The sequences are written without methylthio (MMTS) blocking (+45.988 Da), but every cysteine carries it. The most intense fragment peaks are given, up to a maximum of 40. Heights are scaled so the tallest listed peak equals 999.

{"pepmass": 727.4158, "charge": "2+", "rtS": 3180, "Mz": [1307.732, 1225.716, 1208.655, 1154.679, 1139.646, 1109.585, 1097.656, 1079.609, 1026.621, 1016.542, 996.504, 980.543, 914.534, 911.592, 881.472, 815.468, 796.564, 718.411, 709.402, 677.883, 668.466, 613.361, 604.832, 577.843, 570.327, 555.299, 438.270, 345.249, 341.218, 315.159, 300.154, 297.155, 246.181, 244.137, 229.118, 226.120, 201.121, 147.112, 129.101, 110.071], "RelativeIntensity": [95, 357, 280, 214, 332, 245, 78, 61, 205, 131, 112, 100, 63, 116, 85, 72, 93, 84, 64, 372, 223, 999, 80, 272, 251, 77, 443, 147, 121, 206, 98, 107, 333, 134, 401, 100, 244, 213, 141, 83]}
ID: VEAGADDKPIIVVK
Chance of being right: 50%
Alternatives: VEAGADDKPLIVVK, probability 50%
I/L variants: identical fragment masses.
Precursor neutral mass: 1452.817 Da
Interpreted peaks under the best match:
* 147.112 = y1+
* 246.181 = y2+
* 345.249 = y3+
* 668.466 = y6+
* 796.564 = y7+
* 911.592 = y8+
* 1026.621 = y9+
* 1097.656 = y10+
* 1154.679 = y11+
* 577.843 = y11++
* 1225.716 = y12+
* 613.361 = y12++
* 677.883 = y13++
* 229.118 = b2+
* 300.154 = b3+
* 996.504 = b10+
* 1109.585 = b11+
* 555.299 = b11++
* 1208.655 = b12+
* 604.832 = b12++
* 1307.732 = b13+
* 129.101 = y1-H2O+
* 201.121 = a2+
* 718.411 = precursor-H2O++

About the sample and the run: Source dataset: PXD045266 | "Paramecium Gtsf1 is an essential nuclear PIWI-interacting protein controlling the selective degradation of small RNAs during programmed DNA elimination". Sample from Paramecium triaurelia. Sample conditions: strain: 51; material: whole cells; time: about 1.5 h before onset of autogamy; extract: anti-FLAG immunoprecipitation. The digestion used trypsin. Recorded on LTQ Orbitrap Elite.